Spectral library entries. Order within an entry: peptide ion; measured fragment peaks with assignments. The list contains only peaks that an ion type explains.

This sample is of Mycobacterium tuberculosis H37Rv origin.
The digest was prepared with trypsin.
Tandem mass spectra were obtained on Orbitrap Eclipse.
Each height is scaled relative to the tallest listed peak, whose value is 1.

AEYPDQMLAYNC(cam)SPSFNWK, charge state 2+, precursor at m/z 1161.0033
(129.101 0.052) y(1)-H2O+
(136.076 0.419) imm. Y
(147.112 0.080) y(1)+
(173.092 0.167) a(2)+
(185.092 0.089) internal-SP
(201.087 0.137) b(2)+
(213.087 0.212) internal-PD
(244.092 0.101) internal-DQ
(278.113 0.089) internal-YN
(333.193 0.160) y(2)+
(341.146 1.000) internal-PDQ
(375.132 0.083) internal-DQM
(376.150 0.093) internal-YPD
(446.205 0.167) internal-PSFN
(447.236 0.259) y(3)+
(472.188 0.421) internal-PDQM
(504.210 0.219) internal-YPDQ
(585.270 0.197) internal-PDQML
(594.299 0.123) y(4)+
(632.281 0.138) internal-PSFNW
(656.306 0.279) internal-PDQMLA
(704.292 0.084) b(6)+
(761.369 0.131) y(6)-NH3+
(778.391 0.909) y(6)+
(865.421 0.296) y(7)+
(1025.454 0.331) y(8)+
(1139.492 0.592) y(9)+
(1285.536 0.119) y(10)-NH3+
(1302.562 0.589) y(10)+
(1373.601 0.594) y(11)+
(1486.678 0.280) y(12)+
Conf.: high

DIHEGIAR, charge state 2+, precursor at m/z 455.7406
(110.071 0.706) imm. H
(112.087 0.062) imm. R-NH3
(158.092 0.118) y(1)-NH3+
(175.119 0.638) y(1)+
(201.123 0.418) a(2)+
(229.128 0.134) y(2)-NH3+
(341.686 1.000) y(6)++
(366.177 0.152) b(3)+
(416.262 0.566) y(4)+
(545.306 0.817) y(5)+
(682.365 0.423) y(6)+
Conf.: fairly high

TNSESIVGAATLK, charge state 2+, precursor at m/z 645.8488
(129.102 0.114) y(1)-H2O+
(130.086 0.090) y(1)-NH3+
(147.113 0.089) y(1)+
(188.103 0.090) a(2)+
(199.071 0.153) b(2)-NH3+
(216.098 0.565) b(2)+
(260.197 0.103) y(2)+
(285.119 0.090) b(3)-H2O+
(286.103 0.085) b(3)-NH3+
(303.130 0.180) b(3)+
(361.245 0.176) y(3)+
(414.163 0.102) b(4)-H2O+
(432.281 0.142) y(4)+
(503.324 0.111) y(5)+
(529.300 0.097) y(11)-H2O++
(560.342 0.752) y(6)+
(636.836 0.080) prec-H2O++
(637.339 0.101) prec-NH3++
(659.411 1.000) y(7)+
(772.495 0.363) y(8)+
(859.527 0.888) y(9)+
(988.568 0.340) y(10)+
(1057.592 0.085) y(11)-H2O+
(1075.601 0.852) y(11)+
Conf.: high

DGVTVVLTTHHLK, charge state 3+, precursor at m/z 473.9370
(110.071 0.123) imm. H
(129.102 0.183) y(1)-H2O+
(130.086 0.062) y(1)-NH3+
(145.061 0.103) a(2)+
(147.113 0.085) y(1)+
(171.149 0.132) internal-VV-CO
(173.056 0.156) b(2)+
(173.129 1.000) internal-VT-CO
(183.113 0.058) internal-VT-H2O
(185.165 0.170) internal-VL-CO
(199.144 0.088) internal-VV
(201.124 0.620) internal-VT
(213.160 0.068) internal-VL
(239.114 0.135) internal-TH
(244.130 0.176) a(3)+
(251.151 0.129) internal-HL
(260.198 0.091) y(2)+
(272.125 0.101) b(3)+
(275.123 0.065) internal-HH
(282.182 0.078) internal-VTV-H2O
(300.193 0.224) internal-VTV
(355.163 0.105) b(4)-H2O+
(368.710 0.089) y(6)++
(376.175 0.057) internal-THH
(397.256 0.297) y(3)+
(416.247 0.078) y(7)-H2O++
(425.252 0.227) y(7)++
(454.232 0.050) b(5)-H2O+
(465.782 0.075) y(8)-H2O++
(477.221 0.100) internal-TTHH
(524.320 0.108) y(9)++
(534.315 0.187) y(4)+
(574.845 0.190) y(10)++
(635.364 0.223) y(5)+
(736.412 0.727) y(6)+
(831.483 0.096) y(7)-H2O+
(849.495 0.718) y(7)+
(930.558 0.055) y(8)-H2O+
(948.563 0.666) y(8)+
Conf.: high